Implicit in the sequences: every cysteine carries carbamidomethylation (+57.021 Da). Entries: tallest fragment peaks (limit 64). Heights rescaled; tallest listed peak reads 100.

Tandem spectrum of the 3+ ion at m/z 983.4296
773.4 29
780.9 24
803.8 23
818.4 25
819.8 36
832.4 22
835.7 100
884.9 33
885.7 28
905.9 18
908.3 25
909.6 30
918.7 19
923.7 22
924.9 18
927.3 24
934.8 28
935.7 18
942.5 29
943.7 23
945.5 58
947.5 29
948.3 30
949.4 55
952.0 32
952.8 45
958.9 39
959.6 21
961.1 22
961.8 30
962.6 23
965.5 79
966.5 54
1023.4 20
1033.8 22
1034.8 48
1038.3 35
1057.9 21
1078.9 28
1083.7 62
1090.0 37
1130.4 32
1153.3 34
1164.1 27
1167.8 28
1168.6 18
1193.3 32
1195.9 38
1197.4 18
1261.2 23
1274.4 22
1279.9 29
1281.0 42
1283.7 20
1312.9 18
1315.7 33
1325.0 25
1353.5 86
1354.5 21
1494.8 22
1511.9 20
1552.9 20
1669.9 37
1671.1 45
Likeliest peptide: DKGEEFEVVFVSADNDEDAFEEYHK 99%
Mods: none | Elemental formula: C130H182N30O49 | Calculated monoisotopic mass: 2947.2672 Da | Intensity explained: 32% | Backbone bonds with an ion: 13 of 24 | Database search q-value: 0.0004 | Neutral mass: 2947.267 Da | Order not shown by the fragments: F6-E7, S12-A13, N15-D16, E17-D18, A19-K25
Fragment ions: 835.7 [y14^2+]; 884.9 [y15^2+]; 923.7 [y7]; 934.8 [b8]; 935.7 [b8 isotope]; 945.5 [y24^3+]; 1033.8 [b9]; 1057.9 [y18^2+]; 1167.8 [y9]; 1168.6 [y9 isotope]; 1195.9 [y20^2+]; 1279.9 [b11]; 1325.0 [y22^2+]; 1353.5 [y23^2+]; 1511.9 [y12]; 1552.9 [b14]; 1669.9 [y14]; 1671.1 [y14 isotope]

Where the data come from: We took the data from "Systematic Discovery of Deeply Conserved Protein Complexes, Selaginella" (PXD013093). Sample origin: Selaginella moellendorffii. Recorded for this sample: run type: fraction series; material: green tissue; extract: native protein extract, size exclusion chromatography; fraction: SEC fraction 33. The peptides come from proteins digested with trypsin. For these measurements the instrument was Orbitrap Fusion Lumos. Low-resolution MS/MS; allow 0.5 m/z on fragment masses.